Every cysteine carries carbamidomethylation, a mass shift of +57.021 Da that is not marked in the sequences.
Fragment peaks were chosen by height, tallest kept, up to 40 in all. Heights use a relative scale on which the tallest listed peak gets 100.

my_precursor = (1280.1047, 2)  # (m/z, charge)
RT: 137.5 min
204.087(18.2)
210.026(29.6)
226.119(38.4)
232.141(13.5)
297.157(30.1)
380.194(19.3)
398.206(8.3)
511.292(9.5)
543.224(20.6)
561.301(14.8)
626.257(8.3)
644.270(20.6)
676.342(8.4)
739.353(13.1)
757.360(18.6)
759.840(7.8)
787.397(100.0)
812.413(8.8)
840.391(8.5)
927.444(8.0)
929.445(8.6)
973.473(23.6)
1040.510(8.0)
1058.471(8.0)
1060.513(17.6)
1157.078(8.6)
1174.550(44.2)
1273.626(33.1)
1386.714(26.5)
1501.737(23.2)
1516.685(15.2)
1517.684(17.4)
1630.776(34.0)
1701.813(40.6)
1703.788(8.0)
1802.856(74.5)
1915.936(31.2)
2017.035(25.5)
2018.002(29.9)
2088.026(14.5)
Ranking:
* MDPQATLTAEDIVNSWPESELGR [near certain, 99%]
Formula: C109H171N29O40S
Mass error: -0.4 ppm
Explained intensity: 77%
Observed mass: 2558.195 Da
Residues whose order the peaks leave open: M1-D2, P3-Q4, P17-E18, S19-L21, G22-R23
Interpreted peaks:
internal PQ 226.119
y2 232.141
internal PQA 297.157
internal PQAT 398.206
internal PQATL 511.292
b5 543.224
y5 561.301
b6-18 626.257
b6 644.270
b7-18 739.353
b7 757.360
y7 787.397
b8-18 840.391
b9 929.445
y8 973.473
b10 1058.471
y9 1060.513
y21^2+ 1157.078
y10 1174.550
y11 1273.626
y12 1386.714
y13 1501.737
y14 1630.776
y15 1701.813
y16 1802.856
y17 1915.936
y19 2088.026

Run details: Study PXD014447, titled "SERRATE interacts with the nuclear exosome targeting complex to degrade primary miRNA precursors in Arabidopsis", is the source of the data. Species of origin: Arabidopsis thaliana. Co-immunoprecipitation with tagged NEXT complex subunits (ZCCHC8A, ZCCHC8B, RBM7) and SERRATE from Arabidopsis flowers was used to identify interaction partners, compared with control IPs in wild-type Col-0. The study tests whether SERRATE recruits the nuclear exosome targeting complex to degrade primary miRNA precursors. Protease: trypsin. Mass spectrometer used: Q Exactive.